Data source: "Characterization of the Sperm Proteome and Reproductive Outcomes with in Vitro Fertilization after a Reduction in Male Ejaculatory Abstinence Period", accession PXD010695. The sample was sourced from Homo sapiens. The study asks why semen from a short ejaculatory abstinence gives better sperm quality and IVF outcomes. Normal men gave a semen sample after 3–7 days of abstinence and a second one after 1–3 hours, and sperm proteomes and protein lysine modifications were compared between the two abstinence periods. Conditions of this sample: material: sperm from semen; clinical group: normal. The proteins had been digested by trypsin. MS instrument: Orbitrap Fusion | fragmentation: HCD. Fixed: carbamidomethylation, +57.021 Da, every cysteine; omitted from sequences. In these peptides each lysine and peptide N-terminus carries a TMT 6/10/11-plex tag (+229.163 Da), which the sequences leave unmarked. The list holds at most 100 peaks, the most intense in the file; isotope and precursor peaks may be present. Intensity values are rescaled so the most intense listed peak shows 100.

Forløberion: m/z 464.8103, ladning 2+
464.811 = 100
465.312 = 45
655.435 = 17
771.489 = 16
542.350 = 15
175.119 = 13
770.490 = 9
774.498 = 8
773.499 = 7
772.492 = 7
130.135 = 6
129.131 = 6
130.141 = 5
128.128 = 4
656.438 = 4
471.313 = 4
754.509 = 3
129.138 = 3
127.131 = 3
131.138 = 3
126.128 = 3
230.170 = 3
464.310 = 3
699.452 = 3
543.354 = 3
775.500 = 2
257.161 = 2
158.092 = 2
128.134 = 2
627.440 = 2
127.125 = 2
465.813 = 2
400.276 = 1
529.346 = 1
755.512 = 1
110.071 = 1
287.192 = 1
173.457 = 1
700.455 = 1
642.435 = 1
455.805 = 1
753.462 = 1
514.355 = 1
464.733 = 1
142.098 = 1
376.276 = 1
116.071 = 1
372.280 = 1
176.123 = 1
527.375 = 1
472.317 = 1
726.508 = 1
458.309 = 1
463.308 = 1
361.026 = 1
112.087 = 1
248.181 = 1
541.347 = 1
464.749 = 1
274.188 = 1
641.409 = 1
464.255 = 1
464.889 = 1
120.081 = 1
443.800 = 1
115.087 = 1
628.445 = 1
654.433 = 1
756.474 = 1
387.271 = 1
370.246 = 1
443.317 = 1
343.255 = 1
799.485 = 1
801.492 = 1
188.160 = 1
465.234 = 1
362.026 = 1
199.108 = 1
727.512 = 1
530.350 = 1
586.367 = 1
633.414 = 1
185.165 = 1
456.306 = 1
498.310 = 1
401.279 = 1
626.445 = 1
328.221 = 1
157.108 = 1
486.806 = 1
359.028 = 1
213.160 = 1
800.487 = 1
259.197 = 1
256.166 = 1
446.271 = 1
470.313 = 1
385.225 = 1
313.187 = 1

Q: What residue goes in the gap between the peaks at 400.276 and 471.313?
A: The gap equals 71.037 and corresponds to alanine (A), which has a residue mass of 71.037.

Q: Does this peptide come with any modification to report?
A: No reportable modification.

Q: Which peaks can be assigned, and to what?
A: 112.09 [R-NH3 immonium], 126.13 [tag reporter], 127.13 [tag reporter], 127.13 [tag reporter], 128.13 [tag reporter], 128.13 [tag reporter], 129.13 [tag reporter], 129.14 [tag reporter], 130.14 [tag reporter], 130.14 [tag reporter], 131.14 [tag reporter], 157.11 [y1-H2O], 158.09 [y1-NH3], 175.12 [y1], 176.12 [y1 13C], 185.17 [internal LV-CO], 213.16 [internal LV], 230.17 [whole tag], 256.17 [internal LAA], 257.16 [y2-NH3], 259.20 [a1], 274.19 [y2], 287.19 [b1], 370.25 [y3-NH3], 372.28 [a2], 387.27 [y3], 400.28 [b2], 401.28 [b2 13C], 443.32 [a3], 455.81 [prec-H2O++], 456.31 [prec-H2O++ 13C], 458.31 [y4], 464.81 [prec++], 465.31 [prec++ 13C], 465.81 [prec++ 13C2], 471.31 [b3], 472.32 [b3 13C], 514.36 [a4], 529.35 [y5], 530.35 [y5 13C], 542.35 [b4], 543.35 [b4 13C], 627.44 [a5], 628.45 [a5 13C], 642.44 [y6], 655.44 [b5], 656.44 [b5 13C], 726.51 [a6], 727.51 [a6 13C], 754.51 [b6], 755.51 [b6 13C]

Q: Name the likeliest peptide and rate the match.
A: GLAALVR
Chance of being right: 99%

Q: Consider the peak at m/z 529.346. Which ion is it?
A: At m/z 529.346: y5, corresponding to the last 5 residues (AALVR), charge 1+.